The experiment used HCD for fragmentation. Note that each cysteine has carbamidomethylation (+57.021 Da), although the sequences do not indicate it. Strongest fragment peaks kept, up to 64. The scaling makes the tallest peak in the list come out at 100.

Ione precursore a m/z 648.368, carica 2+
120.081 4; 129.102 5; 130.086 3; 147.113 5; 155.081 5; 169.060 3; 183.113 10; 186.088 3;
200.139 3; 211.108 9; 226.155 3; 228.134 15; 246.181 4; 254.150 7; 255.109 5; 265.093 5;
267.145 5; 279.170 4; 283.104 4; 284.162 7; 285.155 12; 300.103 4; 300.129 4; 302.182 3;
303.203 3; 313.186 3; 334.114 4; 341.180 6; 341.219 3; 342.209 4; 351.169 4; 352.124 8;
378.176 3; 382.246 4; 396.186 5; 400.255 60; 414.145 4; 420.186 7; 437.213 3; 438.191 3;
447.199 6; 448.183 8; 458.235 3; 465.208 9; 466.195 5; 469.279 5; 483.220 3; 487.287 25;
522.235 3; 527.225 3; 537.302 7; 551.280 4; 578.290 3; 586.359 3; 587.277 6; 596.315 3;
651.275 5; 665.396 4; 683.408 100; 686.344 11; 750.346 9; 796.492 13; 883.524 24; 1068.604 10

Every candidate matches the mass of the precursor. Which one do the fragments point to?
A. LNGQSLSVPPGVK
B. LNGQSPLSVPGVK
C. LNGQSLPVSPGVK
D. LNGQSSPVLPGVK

Best fit: C

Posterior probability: 99%
Explained peaks: 129.102: y1-H2O, 130.086: y1-NH3, 147.113: y1, 155.081: int PG, 186.088: int GQ, 200.139: a2, 211.108: b2-NH3, 228.134: b2, 246.181: y2, 254.150: int PGV, 267.145: b3-H2O, 284.162: int PVS, 285.155: b3, 300.129: int NGQ, 303.203: y3, 341.180: int VSPG, 342.209: y7²⁺, 382.246: y4-H2O, 396.186: b4-NH3, 400.255: y4, 469.279: y5-H2O, 483.220: b5-NH3, 487.287: y5, 537.302: int PVSPGV, 586.359: y6, 665.396: y7-H2O, 683.408: y7, 796.492: y8, 883.524: y9, 1068.604: y11